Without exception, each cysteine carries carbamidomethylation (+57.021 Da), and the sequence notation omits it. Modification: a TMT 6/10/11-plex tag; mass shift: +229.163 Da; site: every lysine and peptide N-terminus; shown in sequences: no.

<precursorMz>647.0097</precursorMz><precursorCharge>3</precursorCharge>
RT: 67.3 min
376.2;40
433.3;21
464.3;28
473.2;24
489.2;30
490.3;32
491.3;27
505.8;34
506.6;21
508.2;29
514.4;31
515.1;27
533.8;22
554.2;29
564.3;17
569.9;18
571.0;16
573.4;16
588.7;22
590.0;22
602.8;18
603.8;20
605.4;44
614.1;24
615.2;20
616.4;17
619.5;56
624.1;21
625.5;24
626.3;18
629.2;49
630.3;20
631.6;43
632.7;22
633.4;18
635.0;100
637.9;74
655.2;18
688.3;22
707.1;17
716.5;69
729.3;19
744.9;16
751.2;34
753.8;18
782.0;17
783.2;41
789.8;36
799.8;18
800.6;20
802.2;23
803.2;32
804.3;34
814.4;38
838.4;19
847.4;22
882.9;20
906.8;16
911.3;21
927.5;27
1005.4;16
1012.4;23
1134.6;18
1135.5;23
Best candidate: ALTVAELTQQM[Oxidation]FDAR
Conf.: firm, 99%
Modifications: oxidation on M11 | Precursor error: -0.6 ppm | Explained intensity: 25% | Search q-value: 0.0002 | Taxon: Sus scrofa | Order taken from the database: A1-E6
Annotated peaks: 716.5: b_11++, 783.2: y_6, 814.4: b_6, 789.8: b_12++, 505.8: b_8-H2O++, 508.2: y_4, 464.3: b_7++, 927.5: b_7, 1012.4: y_8, 847.4: b_13++, 911.3: y_7, 882.9: b_14++, 838.4: b_13-H2O++, 569.9: b_9-H2O++, 655.2: y_5

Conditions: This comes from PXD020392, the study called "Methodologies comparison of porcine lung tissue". Species of origin: Sus scrofa domesticus. The sample: material: lung tissue; tmt mix: control and hydrogen sulfide inhalation lung samples; fraction: fraction 4. Digested with trypsin. These are CID spectra acquired on Orbitrap Fusion Lumos. Fragment masses are of low resolution, good to about 0.5 m/z.